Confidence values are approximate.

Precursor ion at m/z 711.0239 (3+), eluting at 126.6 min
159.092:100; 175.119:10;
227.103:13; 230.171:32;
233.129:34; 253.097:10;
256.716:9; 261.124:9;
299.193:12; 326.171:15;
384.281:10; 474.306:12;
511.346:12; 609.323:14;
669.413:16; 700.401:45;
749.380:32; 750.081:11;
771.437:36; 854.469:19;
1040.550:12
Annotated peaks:
ion	m/z
y1	175.119
y4	474.306
y6	700.401
y7	771.437
b3	609.323
y9-CH4SO	1040.550
b3-H3PO4	511.346
b5-H3PO4	669.413
b5-H2O	749.380
int PE	227.103
int PY-CO	233.129
int PY	261.124
int PEV	326.171
imm(W)	159.092
whole tag	230.171
Candidates, best first:
1. [TMT6plex]-S[Phospho]LVGTPYWM[Oxidation]APEVISR | fairly high
Formula: C91[13C]4H149N21[15N]O29PS | Mass error: +3.5 ppm | Matched intensity: 85% | Bond coverage: 5 of 15 | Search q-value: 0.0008 | Order not fixed by the main ion series: S1-V3, G4-M9, P11-E12, V13-S15

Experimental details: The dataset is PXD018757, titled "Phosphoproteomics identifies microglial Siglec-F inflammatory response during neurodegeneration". The specimen is from Mus musculus. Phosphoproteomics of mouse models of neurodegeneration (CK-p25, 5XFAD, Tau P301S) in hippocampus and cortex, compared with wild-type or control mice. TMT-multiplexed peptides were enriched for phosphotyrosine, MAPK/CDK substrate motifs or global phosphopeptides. Conditions of this sample: method: TMT labelled, phosphopeptide enrichment, LC-MS/MS. Protease: trypsin. The fragments were produced by HCD.